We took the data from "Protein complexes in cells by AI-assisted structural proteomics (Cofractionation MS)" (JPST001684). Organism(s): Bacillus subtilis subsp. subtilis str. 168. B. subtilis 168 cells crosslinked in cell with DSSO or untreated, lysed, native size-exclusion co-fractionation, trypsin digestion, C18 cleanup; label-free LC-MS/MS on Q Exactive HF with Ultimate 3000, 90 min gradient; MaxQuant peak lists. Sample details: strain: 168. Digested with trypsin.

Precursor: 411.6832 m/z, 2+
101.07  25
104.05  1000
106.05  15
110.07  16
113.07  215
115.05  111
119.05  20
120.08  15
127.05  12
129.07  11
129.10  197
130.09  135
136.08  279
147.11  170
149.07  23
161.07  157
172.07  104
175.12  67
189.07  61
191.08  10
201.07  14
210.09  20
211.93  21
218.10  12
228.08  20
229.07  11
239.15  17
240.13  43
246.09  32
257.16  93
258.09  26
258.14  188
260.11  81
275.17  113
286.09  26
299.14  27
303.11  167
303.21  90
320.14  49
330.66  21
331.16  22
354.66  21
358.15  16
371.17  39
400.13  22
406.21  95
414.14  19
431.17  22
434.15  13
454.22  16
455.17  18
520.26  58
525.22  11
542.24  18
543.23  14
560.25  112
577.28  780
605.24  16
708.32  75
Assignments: 101.07 [imm Q] | 104.05 [imm M] | 115.05 [b2] | 129.10 [y1-H2O] | 130.09 [y1-NH3] | 147.11 [y1] | 161.07 [internal GM-CO] | 172.07 [internal GN] | 189.07 [internal GM] | 218.10 [a3] | 228.08 [b3-H2O] | 246.09 [b3] | 257.16 [y2-H2O] | 258.14 [y2-NH3] | 260.11 [internal MQ] | 275.17 [y2] | 303.11 [b4] | 354.66 [y6^2] | 400.13 [b5-NH3] | 406.21 [y3] | 431.17 [internal GNMQ] | 434.15 [internal MGNM] | 520.26 [y4] | 560.25 [y5-NH3] | 577.28 [y5] | 708.32 [y6]
Likeliest peptide: GGMGNMQK (prob. 0.99)
Mods: none
Elemental formula: C31H55N11O11S2
Calculated monoisotopic mass: 821.3524 Da
Precursor error: -0.7 ppm
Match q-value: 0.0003
Protein's organism: Bacillus subtilis
Order taken from the database: none